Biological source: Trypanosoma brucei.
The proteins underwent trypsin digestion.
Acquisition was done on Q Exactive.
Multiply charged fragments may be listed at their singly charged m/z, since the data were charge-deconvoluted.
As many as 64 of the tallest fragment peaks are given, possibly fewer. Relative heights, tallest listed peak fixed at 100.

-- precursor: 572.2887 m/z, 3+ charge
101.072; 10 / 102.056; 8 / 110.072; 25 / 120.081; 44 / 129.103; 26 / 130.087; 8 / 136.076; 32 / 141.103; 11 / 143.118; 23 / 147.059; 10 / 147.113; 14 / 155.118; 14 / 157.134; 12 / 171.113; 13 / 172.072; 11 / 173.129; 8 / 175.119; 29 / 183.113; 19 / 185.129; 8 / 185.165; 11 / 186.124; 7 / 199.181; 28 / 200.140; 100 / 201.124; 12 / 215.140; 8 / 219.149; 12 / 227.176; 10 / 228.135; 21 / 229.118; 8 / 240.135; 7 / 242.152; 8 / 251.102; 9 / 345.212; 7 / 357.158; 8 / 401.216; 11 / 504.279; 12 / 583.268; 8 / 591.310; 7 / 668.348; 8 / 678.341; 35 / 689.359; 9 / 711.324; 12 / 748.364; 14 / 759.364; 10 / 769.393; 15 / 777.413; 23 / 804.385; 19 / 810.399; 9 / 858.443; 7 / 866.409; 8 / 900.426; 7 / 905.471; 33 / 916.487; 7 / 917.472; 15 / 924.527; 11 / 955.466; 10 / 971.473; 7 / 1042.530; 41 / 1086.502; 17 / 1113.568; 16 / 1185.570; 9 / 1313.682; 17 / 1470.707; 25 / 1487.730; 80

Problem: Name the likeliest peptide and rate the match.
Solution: NIC[Propionamide]SIAHQVSSTVER
Chance of being right: 0.90
Other candidates: nothing close

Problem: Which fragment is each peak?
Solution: 175.119 y1, 504.279 y4, 591.310 y5, 678.341 y6, 777.413 y7, 905.471 y8, 1042.530 y9, 1113.568 y10, 1313.682 y12, 1487.730 y13, 228.135 b2, 810.399 b7, 1470.707 y13-NH3, 200.140 a2, 157.134 int IA-CO, 173.129 int SI-CO, 183.113 int SI-H2O, 185.129 int IA, 201.124 int SI, 229.118 int VE, 101.072 immonium Q, 102.056 immonium E, 110.072 immonium H

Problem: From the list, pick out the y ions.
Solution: y1, y4, y5, y6, y7, y8, y9, y10, y12 and y13.

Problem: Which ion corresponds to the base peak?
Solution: Peak m/z 200.140 -> a2: the first 2 residues (NI), charge 1+, minus CO.

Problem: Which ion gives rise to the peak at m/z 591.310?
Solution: Ion: y5. m/z: 591.310. Corresponds to the last 5 residues (STVER), charge 1+.

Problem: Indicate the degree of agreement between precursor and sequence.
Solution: The error is -1.5 ppm, given a calculated m/z of 572.2895.